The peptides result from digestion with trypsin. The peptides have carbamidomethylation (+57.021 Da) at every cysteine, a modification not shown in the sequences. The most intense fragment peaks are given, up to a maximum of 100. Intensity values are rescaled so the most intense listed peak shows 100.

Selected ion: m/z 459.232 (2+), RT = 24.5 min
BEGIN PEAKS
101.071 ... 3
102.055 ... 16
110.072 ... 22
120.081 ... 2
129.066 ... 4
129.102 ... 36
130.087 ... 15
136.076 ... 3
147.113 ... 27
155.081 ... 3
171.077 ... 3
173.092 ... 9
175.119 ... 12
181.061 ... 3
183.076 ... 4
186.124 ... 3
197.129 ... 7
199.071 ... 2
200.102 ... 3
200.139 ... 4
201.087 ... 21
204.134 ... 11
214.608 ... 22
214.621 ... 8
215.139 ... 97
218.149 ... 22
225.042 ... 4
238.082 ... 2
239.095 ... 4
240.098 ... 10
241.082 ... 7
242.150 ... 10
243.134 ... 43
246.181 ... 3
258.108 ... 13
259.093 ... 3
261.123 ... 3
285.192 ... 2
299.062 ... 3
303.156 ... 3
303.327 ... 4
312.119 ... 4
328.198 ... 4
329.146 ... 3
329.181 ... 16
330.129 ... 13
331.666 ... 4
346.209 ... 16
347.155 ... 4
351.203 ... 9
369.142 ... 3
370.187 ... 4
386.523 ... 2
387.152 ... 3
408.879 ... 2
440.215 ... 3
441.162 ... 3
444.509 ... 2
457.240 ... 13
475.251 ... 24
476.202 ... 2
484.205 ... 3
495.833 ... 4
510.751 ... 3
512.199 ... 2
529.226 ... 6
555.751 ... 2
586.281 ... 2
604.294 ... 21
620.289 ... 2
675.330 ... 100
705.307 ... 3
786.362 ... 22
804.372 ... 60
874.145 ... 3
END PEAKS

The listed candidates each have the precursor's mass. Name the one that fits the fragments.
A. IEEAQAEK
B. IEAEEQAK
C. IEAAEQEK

B fits best.

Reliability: near certain
Peak labels:
* 101.071 = imm. Q
* 102.055 = imm. E
* 129.102 = y1-H2O
* 130.087 = y1-NH3
* 147.113 = y1
* 173.092 = EA-CO internal
* 183.076 = EA-H2O internal
* 200.102 = QA internal
* 200.139 = y2-H2O
* 201.087 = EA internal
* 215.139 = a2
* 218.149 = y2
* 240.098 = EQ-H2O internal
* 241.082 = EE-H2O internal
* 243.134 = b2
* 258.108 = EQ internal
* 259.093 = EE internal
* 312.119 = EAE-H2O internal
* 328.198 = y3-H2O
* 329.146 = EQA internal
* 329.181 = y3-NH3
* 330.129 = EAE internal
* 346.209 = y3
* 369.142 = EEQ-H2O internal
* 387.152 = EEQ internal
* 457.240 = y4-H2O
* 475.251 = y4
* 586.281 = y5-H2O
* 604.294 = y5
* 675.330 = y6
* 786.362 = y7-H2O
* 804.372 = y7